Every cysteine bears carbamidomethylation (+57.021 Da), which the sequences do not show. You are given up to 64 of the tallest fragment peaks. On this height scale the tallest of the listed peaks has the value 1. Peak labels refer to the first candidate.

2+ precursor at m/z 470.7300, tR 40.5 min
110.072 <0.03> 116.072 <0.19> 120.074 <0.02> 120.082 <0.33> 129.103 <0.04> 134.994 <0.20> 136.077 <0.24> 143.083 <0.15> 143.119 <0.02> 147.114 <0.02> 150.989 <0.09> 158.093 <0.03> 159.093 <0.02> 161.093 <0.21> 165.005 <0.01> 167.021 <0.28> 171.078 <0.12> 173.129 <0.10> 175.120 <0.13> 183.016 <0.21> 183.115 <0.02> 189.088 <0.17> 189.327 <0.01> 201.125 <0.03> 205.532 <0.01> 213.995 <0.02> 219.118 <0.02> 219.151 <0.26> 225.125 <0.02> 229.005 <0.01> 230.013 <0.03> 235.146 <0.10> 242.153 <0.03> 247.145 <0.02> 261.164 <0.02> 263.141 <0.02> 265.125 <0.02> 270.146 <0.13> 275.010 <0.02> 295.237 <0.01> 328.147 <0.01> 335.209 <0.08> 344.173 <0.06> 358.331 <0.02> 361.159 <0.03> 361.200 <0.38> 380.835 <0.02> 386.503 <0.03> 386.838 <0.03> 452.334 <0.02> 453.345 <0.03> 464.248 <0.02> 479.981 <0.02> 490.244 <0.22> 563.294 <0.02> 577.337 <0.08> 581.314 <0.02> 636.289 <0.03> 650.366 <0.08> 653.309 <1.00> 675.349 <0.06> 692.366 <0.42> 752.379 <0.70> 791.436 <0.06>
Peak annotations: 175.120 y(1) +R | 361.200 y(2) +W | 490.244 y(3) +E | 653.309 y(4) +Y | 752.379 y(5) +V | 189.088 b(2) +ST | 158.093 y(1)-17 | 344.173 y(2)-17 | 171.078 b(2)-18 | 270.146 b(3)-18 | 161.093 a(2) | 173.129 int TV-28 | 183.115 int TV-18 | 201.125 int TV | 235.146 int VY-28 | 263.141 int VY | 136.077 imm. Y | 159.093 imm. W
Candidates:
1) STVYEWR 90%
Modifications: none; Formula: C43H61N11O13; Calculated mass: 939.4450 Da; Error: +0.4 ppm; Bonds covered: 5 of 6; Residues whose order the peaks leave open: S1-T2

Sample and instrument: The material is from Homo sapiens. How were the ions fragmented? By HCD.